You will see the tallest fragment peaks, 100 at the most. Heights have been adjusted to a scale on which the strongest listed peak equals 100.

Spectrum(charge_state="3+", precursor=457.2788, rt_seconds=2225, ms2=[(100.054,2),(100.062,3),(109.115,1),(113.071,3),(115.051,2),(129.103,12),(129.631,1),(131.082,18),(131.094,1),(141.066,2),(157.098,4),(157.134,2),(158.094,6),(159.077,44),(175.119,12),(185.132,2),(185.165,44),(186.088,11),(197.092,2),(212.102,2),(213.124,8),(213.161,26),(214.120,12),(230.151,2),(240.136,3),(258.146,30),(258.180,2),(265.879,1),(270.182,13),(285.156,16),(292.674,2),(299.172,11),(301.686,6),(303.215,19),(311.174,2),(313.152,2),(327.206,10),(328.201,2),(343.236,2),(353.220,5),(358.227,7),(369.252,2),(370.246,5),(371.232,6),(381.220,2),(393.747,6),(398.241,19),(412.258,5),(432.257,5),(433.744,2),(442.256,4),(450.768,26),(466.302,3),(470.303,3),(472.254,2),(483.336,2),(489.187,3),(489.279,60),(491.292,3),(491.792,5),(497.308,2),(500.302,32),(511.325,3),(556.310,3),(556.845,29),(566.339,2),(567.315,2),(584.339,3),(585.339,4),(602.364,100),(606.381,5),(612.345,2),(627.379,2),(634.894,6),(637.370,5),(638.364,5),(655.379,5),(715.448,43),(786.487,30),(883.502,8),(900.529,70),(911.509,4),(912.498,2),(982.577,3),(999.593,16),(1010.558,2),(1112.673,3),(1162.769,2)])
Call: TGVLVNAIIGEKR
Estimated confidence: 0.99
Theoretical neutral mass: 1368.8089 Da; Mass error: +4.1 ppm; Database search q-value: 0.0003; From protein: sulfate adenylyltransferase (SAMN02745219_03055, A0A1M6L4S9); Protein positions: 224-236; Observed mass: 1368.815 Da; Peptide ends: one end was not made by the enzyme
Labelled peaks: 129.103: GV-CO internal, 131.082: a2, 141.066: b2-H2O, 157.098: GV internal, 158.094: y1-NH3, 159.077: b2, 175.119: y1, 185.165: VL-CO internal, 186.088: NA internal, 213.161: VL internal, 214.120: VN internal, 230.151: a3, 240.136: b3-H2O, 258.146: b3, 270.182: GVL internal, 285.156: VNA internal, 299.172: NAI internal, 301.686: y5++, 303.215: y2, 327.206: LVN internal, 343.236: a4, 353.220: b4-H2O, 358.227: y6++, 369.252: GVLV internal, 371.232: b4, 393.747: y7++, 398.241: LVNA internal, 412.258: NAII internal, 432.257: y3, 442.256: y8-NH3++, 450.768: y8++, 470.303: b5, 472.254: y4-NH3, 489.279: y4, 491.292: y9-H2O++, 491.792: y9-NH3++, 500.302: y9++, 556.845: y10++, 567.315: b6-NH3, 584.339: b6, 585.339: y5-NH3, 602.364: y5, 606.381: y11++, 634.894: y12++, 637.370: b7-H2O, 655.379: b7, 715.448: y6, 786.487: y7, 883.502: y8-NH3, 900.529: y8, 982.577: y9-NH3, 999.593: y9, 1112.673: y10

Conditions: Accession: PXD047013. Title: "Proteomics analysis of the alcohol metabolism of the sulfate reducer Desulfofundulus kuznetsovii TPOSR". This sample is of Desulfofundulus sp. TPOSR origin. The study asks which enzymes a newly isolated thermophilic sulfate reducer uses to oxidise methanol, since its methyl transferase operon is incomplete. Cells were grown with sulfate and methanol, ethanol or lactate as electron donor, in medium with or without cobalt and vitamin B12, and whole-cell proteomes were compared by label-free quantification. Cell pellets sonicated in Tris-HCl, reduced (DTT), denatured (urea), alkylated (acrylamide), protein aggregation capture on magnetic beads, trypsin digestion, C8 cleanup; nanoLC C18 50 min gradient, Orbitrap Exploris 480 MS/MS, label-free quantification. Sample details: strain: TPOSR (DSM 110707); genome: GCF_011393055.1; material: cells; treatment: lactate (20 mM) as electron donor; time: mid-exponential phase. For digestion, trypsin was used. Acquired on Orbitrap Exploris 480 with HCD.